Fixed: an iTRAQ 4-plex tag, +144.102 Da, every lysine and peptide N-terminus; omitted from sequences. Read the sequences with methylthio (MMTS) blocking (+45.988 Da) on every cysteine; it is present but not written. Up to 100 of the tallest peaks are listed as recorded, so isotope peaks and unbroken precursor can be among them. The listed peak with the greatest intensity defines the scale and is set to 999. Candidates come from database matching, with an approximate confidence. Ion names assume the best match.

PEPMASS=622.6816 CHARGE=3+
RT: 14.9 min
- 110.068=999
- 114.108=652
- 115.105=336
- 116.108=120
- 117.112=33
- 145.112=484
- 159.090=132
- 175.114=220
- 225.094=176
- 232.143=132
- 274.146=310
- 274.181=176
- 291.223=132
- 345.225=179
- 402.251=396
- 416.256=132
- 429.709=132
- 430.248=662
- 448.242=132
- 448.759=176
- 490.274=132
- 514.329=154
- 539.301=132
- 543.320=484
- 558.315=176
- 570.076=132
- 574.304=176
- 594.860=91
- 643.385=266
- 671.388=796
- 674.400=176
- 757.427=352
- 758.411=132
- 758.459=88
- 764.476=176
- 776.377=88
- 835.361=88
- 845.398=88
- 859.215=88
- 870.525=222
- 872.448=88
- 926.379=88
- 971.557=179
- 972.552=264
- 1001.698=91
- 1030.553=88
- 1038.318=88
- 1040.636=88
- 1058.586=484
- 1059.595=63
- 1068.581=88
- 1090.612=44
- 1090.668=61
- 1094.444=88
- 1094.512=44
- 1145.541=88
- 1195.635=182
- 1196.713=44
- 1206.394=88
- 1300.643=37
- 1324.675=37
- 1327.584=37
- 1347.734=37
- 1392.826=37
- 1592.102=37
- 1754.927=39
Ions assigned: y2 +GR (232.143), y3 +I (345.225), y4 +A (416.256), y6 +NL (643.385), y7 +N (757.427), y8 +I (870.525), y9 +T (971.557), y10 +S (1058.586), y11 +H (1195.635), b1 +E (274.146), b3 +GV (430.248), b4 +I (543.320), b5 +Q (671.388), b7++ +HS (448.242), a3 (402.251), H immonium (110.068), tag reporter (114.108), tag reporter (115.105), tag reporter (116.108), tag reporter (117.112), y10 isotope (1059.595)
ID: EGVIQHSTINNLAIGR [high]
Modifications: only the fixed ones
Elemental formula: C77[13C]3H136N25[15N]O25
Error: -0.6 ppm
Share of listed intensity explained: 58%
Backbone bonds with an ion: 12 of 15
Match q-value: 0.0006
Precursor neutral mass: 1865.023 Da
Order not shown by the fragments: G2-V3, N11-L12, G15-R16

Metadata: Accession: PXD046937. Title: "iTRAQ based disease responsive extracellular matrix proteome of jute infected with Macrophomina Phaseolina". The sample comes from Corchorus olitorius. ECM proteins extracted with CaCl2 buffer from seedlings, acetone washed, trypsin digested, iTRAQ 4-plex labelled, pooled, SCX fractionated into 8 fractions, nanoLC-MS/MS on TripleTOF 6600 in IDA mode. Sample conditions: run type: fraction series; material: seedling extracellular matrix; extract: CaCl2-extracted cell wall proteins; itraq mix: uninfected control (114), Macrophomina phaseolina infected 24 h (115), 48 h (116), 96 h (117); fraction: SCX fraction 1. Protease for the digest: trypsin. Mass spectrometer: TripleTOF 6600.